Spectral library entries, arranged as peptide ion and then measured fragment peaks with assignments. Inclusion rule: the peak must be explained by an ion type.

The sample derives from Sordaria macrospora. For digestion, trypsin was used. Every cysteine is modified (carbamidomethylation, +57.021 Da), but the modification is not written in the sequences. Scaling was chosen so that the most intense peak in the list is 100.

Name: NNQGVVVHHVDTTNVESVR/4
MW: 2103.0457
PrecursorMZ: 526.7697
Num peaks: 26
159.112 4 int SV-CO
169.097 10 int SV-H2O
175.119 27 y(1)
187.108 3 int SV
212.067 11 b(2)-NH3
229.093 11 b(2)
274.187 5 y(2)
340.124 6 b(3)-NH3
357.151 6 b(3)
361.219 78 y(3)
397.147 4 b(4)-NH3
414.173 4 b(4)
472.252 21 y(4)-H2O
489.221 2 int HHVD
490.261 100 y(4)
496.213 4 b(5)-NH3
589.332 36 y(5)
600.304 6 b(11)^2
642.309 5 b(12)-NH3^2
686.343 8 y(6)-NH3
703.373 24 y(6)
985.487 4 b(9)
1003.476 7 y(9)-NH3
1300.629 9 b(12)
1383.667 16 b(13)-H2O
1515.725 13 b(14)
Reliability: 99%

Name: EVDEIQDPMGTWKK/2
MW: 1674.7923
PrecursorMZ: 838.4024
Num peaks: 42
129.102 7 y(1)-H2O
130.086 3 y(1)-NH3
147.112 5 y(1)
201.123 21 a(2)
211.107 9 b(2)-H2O
215.139 2 int EI-CO
217.081 2 int DE-CO
229.118 5 b(2)
242.150 2 int IQ
243.133 2 int EI
244.092 3 int QD
245.076 34 int DE
275.207 4 y(2)
315.182 4 int WK
326.133 17 b(3)-H2O
344.145 8 b(3)
357.177 5 int IQD
358.159 8 int DEI
387.168 3 int PMGT
445.194 4 a(4)
455.175 16 b(4)-H2O
461.287 7 y(3)
473.187 20 b(4)
558.274 4 a(5)
562.332 4 y(4)
568.258 5 b(5)-H2O
573.249 3 int PMGTW
586.271 5 b(5)
602.307 3 y(10)^2
619.355 9 y(5)
666.832 3 y(11)^2
701.343 9 int PMGTWK
724.345 8 y(12)^2
750.387 3 y(6)
847.448 100 y(7)
962.473 26 y(8)
1072.525 6 y(9)-H2O
1073.506 21 y(9)-NH3
1090.535 31 y(9)
1203.616 18 y(10)
1332.665 6 y(11)
1447.688 16 y(12)
Reliability: 99%

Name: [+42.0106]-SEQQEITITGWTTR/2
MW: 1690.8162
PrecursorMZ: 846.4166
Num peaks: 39
130.050 6 b(1)
175.119 5 y(1)
215.138 1 int IT
240.097 21 int EQ-H2O
241.081 19 b(2)-H2O
257.124 9 int QQ
258.108 24 int EQ
259.092 5 b(2)
276.166 5 y(2)
360.187 2 y(3)-NH3
368.156 8 int EQQ-H2O
369.139 17 b(3)-H2O
371.192 4 int QEI
377.214 18 y(3)
386.167 10 int EQQ
387.150 14 b(3)
497.199 8 b(4)-H2O
498.181 6 b(4)-NH3
515.209 22 b(4)
563.292 7 y(4)
620.314 31 y(5)
626.239 6 b(5)-H2O
627.227 5 b(5)-NH3
644.251 39 b(5)
703.349 1 y(6)-H2O
708.367 5 y(12)-H2O^2
721.362 67 y(6)
757.334 6 b(6)
834.447 30 y(7)
840.367 9 b(7)-H2O
858.378 5 b(7)
917.474 3 y(8)-H2O
935.495 100 y(8)
953.448 3 b(8)-H2O
1048.577 56 y(9)
1159.599 3 y(10)-H2O
1177.618 43 y(10)
1287.661 1 y(11)-H2O
1305.680 19 y(11)
Reliability: 99%

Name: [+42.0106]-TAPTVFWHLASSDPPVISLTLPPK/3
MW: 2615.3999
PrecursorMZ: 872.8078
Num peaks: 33
197.092 5 b(2)-H2O
197.127 3 int PV
199.108 4 int PT
244.165 6 y(2)
251.150 3 int HL
280.165 4 int PTV-H2O
294.180 6 int PPV
298.176 2 int PTV
323.208 2 y(3)-H2O
324.146 2 int WH
341.217 45 y(3)
395.190 7 b(4)-H2O
397.242 2 int PVIS
407.265 5 int PPVI
454.304 2 y(4)
471.213 4 int FWH
494.256 9 b(5)-H2O
512.270 3 b(5)
584.296 2 int FWHL
659.339 3 b(6)
755.466 11 y(7)
768.385 5 int PTVFWH
868.547 12 y(8)
967.609 7 y(9)
982.473 9 b(8)
1064.671 34 y(10)
1095.560 4 b(9)
1161.726 100 y(11)
1166.610 6 b(10)
1437.685 2 b(13)-H2O
1450.800 4 y(14)
1455.685 31 b(13)
1521.826 3 y(15)
Reliability: 99%

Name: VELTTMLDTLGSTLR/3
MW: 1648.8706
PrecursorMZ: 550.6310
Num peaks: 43
175.119 7 y(1)
187.144 7 int LT-CO
197.128 2 int LT-H2O
199.071 2 int DT-H2O
201.123 15 a(2)
205.100 2 int TM-CO
215.139 5 int LT
217.082 2 int DT
229.118 22 b(2)
233.095 3 int TM
271.176 2 y(2)-NH3
288.203 2 y(2)
312.155 3 int LDT-H2O
316.133 2 int TTM-H2O
330.164 2 int LDT
334.143 1 int TTM
342.204 4 b(3)
360.158 3 int MLD
389.252 4 y(3)
425.238 2 b(4)-H2O
443.251 2 b(4)
447.228 2 int LTTM
461.205 2 int TMLD
476.282 11 y(4)
515.293 5 y(5)-H2O
516.280 3 y(5)-NH3
526.291 5 b(5)-H2O
533.304 100 y(5)
646.388 18 y(6)
657.326 7 b(6)-H2O
675.337 8 b(6)
747.435 13 y(7)
770.410 1 b(7)-H2O
788.419 1 b(7)
844.452 10 y(8)-H2O
862.462 17 y(8)
903.443 3 b(8)
957.534 8 y(9)-H2O
975.547 5 y(9)
986.493 1 b(9)-H2O
1004.491 1 b(9)
1088.570 2 y(10)-H2O
1189.625 1 y(11)-H2O
Reliability: 99%